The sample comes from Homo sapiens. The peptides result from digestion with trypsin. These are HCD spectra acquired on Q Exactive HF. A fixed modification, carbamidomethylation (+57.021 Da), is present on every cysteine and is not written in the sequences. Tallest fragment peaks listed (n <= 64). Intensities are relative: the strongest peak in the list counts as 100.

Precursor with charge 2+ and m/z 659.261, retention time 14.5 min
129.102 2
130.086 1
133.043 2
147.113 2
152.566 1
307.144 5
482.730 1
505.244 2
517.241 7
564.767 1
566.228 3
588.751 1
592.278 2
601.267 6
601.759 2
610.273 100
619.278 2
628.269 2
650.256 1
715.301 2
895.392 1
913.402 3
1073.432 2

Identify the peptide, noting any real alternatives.
ADS[Phospho]RSESPTCK (prob. 0.85); else ADSRS[Phospho]ESPTCK (prob. 0.15)
The peaks do not settle the modification site.

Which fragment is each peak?
610.27 p-H3PO4²⁺
517.24 y9-H3PO4²⁺
307.14 y2
913.40 b9-H3PO4
566.23 y9²⁺
505.24 y4
129.10 y1-H2O
715.30 b7-H3PO4
147.11 y1
628.27 b6-H3PO4
1073.43 b10-H3PO4
592.28 y5
133.04 imm. C(cam)
482.73 y8²⁺
650.26 p-H2O²⁺
130.09 y1-NH3

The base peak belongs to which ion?
Peak m/z 610.273 -> p-H3PO4²⁺: the whole peptide after loss of phosphoric acid.

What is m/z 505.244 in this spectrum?
At m/z 505.244: y4, corresponding to the last 4 residues (PTCK), charge 1+.